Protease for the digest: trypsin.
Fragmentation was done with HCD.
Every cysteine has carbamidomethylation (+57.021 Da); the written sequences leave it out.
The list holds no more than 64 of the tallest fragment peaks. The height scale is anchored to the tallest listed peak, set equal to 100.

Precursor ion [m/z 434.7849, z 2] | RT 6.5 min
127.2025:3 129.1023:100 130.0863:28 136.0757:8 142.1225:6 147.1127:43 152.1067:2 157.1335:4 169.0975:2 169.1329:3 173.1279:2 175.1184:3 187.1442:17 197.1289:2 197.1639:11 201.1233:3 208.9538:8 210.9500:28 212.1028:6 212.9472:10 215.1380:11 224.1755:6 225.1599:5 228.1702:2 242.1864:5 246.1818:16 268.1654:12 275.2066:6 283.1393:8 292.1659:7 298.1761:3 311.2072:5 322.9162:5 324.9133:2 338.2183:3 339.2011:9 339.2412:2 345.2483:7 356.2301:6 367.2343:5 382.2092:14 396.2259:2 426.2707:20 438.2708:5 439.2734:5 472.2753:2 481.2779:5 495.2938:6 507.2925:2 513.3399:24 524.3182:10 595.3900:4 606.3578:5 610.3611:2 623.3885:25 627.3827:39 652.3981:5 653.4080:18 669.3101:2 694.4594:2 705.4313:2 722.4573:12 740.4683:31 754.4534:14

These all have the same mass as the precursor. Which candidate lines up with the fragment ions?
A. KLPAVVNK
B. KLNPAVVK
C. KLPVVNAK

Selected: B, KLNPAVVK.

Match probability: 99%
Assigned peaks: 129.1023: y1-H2O; 130.0863: y1-NH3; 147.1127: y1; 169.0975: int(PA); 212.1028: int(NP); 224.1755: b2-H2O; 225.1599: b2-NH3; 228.1702: y2-H2O; 242.1864: b2; 246.1818: y2; 268.1654: int(PAV); 283.1393: int(NPA); 338.2183: b3-H2O; 339.2011: b3-NH3; 345.2483: y3; 356.2301: b3; 367.2343: int(PAVV); 382.2092: int(NPAV); 396.2259: int(LNPA); 426.2707: precursor-NH3 2+; 507.2925: b5-NH3; 513.3399: y5; 524.3182: b5; 595.3900: a6; 606.3578: b6-NH3; 610.3611: y6-NH3; 623.3885: b6; 627.3827: y6; 694.4594: a7; 705.4313: b7-NH3; 722.4573: b7; 740.4683: y7